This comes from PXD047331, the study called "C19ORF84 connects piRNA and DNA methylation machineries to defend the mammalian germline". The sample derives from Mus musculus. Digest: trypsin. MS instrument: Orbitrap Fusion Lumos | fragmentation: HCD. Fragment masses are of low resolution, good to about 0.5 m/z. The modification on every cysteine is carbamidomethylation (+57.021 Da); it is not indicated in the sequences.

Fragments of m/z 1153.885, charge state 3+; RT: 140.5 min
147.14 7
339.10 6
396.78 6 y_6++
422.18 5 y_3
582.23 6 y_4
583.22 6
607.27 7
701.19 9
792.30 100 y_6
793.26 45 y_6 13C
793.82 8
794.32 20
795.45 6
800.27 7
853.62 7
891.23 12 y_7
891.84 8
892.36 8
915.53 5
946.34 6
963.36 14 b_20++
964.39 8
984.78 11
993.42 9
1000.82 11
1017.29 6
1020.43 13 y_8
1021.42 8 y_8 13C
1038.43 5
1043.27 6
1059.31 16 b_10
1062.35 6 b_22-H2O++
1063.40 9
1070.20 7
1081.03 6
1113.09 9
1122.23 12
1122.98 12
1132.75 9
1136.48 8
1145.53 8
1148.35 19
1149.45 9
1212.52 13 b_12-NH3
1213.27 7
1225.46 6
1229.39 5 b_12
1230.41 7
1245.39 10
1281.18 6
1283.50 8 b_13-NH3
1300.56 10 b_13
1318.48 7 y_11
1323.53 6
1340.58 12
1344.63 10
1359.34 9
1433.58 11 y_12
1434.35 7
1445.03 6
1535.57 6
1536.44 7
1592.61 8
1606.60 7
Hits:
1) GILSSQTENEGLASGPDVLGTDGLQEVPLCSCR	probable, 90%
Modified residues: only the fixed ones
Chemical formula: C142H235N41O55S2
Calculated mass: 3458.6294 Da
Explained intensity: 42%
Backbone bonds with an ion: 11 of 32
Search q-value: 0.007
Precursor neutral mass: 3458.633 Da
Residues the ladder does not order: G1-E10, G11-L12, S14-G20, G23-Q25, P28-L29, S31-R33